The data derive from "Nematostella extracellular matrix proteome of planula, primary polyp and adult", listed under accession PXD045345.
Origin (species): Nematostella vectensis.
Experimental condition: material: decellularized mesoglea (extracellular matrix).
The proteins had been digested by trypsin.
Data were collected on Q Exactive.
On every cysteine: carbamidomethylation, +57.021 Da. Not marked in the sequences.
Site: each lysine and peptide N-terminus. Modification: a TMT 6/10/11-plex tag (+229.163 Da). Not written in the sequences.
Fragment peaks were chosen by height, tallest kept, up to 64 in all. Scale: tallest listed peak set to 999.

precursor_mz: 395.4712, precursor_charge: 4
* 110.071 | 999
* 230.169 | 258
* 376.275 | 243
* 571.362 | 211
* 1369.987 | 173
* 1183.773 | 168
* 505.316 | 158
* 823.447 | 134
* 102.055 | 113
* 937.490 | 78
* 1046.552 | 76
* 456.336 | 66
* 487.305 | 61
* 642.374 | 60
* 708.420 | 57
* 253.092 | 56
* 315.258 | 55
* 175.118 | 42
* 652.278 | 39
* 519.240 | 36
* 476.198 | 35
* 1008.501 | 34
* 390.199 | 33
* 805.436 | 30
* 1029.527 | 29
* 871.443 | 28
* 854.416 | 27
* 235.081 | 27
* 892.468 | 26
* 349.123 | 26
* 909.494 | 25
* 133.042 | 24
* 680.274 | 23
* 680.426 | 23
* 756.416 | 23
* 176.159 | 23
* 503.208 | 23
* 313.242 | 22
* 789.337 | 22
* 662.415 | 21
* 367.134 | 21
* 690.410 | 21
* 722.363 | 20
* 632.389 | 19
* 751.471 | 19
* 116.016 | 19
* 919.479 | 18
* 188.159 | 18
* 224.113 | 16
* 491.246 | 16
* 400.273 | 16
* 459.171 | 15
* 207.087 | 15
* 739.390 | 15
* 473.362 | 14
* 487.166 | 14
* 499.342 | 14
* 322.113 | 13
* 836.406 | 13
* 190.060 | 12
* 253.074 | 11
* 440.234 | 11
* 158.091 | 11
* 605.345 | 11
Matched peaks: 102.055 [immonium E]; 110.071 [immonium H]; 230.169 [cleaved tag]; 253.092 [internal DH]; 315.258 [a(1)]; 367.134 [internal HDN]; 376.275 [y(1)]; 456.336 [b(2)]; 487.305 [y(2)-H2O]; 505.316 [y(2)]; 571.362 [b(3)]; 642.374 [y(3)]; 680.426 [a(4)]; 690.410 [b(4)-H2O]; 708.420 [b(4)]; 739.390 [y(4)-NH3]; 756.416 [y(4)]; 805.436 [b(5)-H2O]; 823.447 [b(5)]; 854.416 [y(5)-NH3]; 871.443 [y(5)]; 909.494 [a(6)]; 919.479 [b(6)-H2O]; 937.490 [b(6)]; 1008.501 [y(6)]
Assignment: LLDHDNHEK
Estimated confidence: 99%
Close rivals: none close
Modified residues: only the fixed ones
Formula: C63[13C]8H113N17[15N]2O21
Calculated mass: 1577.8567 Da
Mass error: -0.7 ppm
Intensity explained: 71%
Taxon: Nematostella vectensis
Order not shown by the fragments: L1-L2